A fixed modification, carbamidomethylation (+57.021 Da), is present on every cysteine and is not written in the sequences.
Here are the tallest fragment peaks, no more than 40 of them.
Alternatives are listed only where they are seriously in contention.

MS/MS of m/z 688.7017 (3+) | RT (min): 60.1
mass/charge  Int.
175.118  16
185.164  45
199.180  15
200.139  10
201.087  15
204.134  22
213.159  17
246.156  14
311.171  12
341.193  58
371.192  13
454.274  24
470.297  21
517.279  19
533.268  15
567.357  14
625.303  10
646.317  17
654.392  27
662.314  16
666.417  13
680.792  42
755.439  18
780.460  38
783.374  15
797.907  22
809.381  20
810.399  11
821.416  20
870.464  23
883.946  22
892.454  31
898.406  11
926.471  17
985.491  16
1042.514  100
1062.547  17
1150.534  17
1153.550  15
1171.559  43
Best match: VLKEPVNLEGDDTSLIHGK
Estimated probability: 0.99
Mods: none
Formula: C90H150N24O31
Calculated monoisotopic mass: 2063.0899 Da
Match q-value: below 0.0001
Protein's organism: Homo sapiens
Observed mass: 2063.083 Da
Identified fragments:
185.164	a2
204.134	y2
213.159	b2
311.171	internal-PVN
341.193	y3
454.274	y4
470.297	b4
654.392	y6
666.417	b6
755.439	y7
780.460	b7
797.907	y15++
870.464	y8
926.471	y17++
985.491	y9
1042.514	y10
1153.550	y11-H2O
1171.559	y11

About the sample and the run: The sample was prepared from Homo sapiens. Sample details: material: retinal pigment epithelium, organelle-enriched fraction; clinical group: early AMD (Minnesota Grading System stage 2). Proteins were digested with trypsin. Acquired on Orbitrap Fusion Lumos.